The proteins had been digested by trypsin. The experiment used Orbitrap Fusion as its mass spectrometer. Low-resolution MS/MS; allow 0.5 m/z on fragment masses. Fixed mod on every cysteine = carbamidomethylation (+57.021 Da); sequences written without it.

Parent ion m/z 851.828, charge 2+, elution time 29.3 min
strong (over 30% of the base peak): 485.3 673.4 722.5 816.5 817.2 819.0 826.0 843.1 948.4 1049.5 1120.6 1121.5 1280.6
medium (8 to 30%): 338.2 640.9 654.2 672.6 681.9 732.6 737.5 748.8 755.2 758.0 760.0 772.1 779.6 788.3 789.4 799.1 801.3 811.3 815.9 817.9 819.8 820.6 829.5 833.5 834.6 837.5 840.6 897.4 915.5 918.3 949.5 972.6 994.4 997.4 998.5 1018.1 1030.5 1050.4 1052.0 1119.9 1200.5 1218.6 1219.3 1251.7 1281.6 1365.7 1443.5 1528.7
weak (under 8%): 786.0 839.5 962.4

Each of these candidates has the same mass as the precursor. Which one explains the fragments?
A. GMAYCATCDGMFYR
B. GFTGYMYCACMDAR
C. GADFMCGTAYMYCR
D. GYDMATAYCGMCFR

The answer is A.

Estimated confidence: confident
Peak identities: {"843.1": "prec-H2O 2+", "485.3": "y3", "722.5": "y11 2+", "1280.6": "y10", "1049.5": "y8", "673.4": "y5", "1120.6": "y9", "948.4": "y7", "788.3": "y6", "1365.7": "b12", "1443.5": "y11", "758.0": "y12 2+", "1030.5": "b9", "654.2": "b6", "640.9": "y10 2+", "1528.7": "b13", "1281.6": "y10 M+1", "338.2": "y2", "949.5": "y7 M+1", "1218.6": "b11", "789.4": "y6 M+1", "1050.4": "y8 M+1", "915.5": "b8", "1200.5": "b11-H2O", "755.2": "b7", "897.4": "b8-H2O"}